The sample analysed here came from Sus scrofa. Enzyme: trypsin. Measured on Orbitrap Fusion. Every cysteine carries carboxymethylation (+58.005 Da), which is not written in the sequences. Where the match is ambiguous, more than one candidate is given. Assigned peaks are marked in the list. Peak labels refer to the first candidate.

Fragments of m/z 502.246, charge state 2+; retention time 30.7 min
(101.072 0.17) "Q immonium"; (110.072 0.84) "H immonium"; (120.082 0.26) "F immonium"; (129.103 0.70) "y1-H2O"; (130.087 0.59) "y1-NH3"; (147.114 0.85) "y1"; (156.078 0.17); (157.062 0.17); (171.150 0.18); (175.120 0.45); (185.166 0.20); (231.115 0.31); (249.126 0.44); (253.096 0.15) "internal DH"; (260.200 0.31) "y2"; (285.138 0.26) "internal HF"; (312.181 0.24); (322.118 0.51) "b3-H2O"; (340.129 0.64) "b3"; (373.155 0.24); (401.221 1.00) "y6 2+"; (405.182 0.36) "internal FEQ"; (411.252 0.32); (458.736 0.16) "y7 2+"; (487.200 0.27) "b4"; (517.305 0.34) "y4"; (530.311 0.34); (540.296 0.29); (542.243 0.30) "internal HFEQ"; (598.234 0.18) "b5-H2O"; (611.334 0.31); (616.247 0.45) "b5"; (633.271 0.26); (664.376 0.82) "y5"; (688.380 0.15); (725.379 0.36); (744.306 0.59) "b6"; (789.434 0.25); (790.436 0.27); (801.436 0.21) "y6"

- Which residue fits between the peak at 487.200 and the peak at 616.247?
  gap=129.047; residue=glutamate (E); residue mass=129.043

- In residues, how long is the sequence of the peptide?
  Residues: 8.

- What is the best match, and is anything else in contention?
  SDHFEQIK
How sure: confident, 99%

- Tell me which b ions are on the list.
  b3, b4, b5 and b6.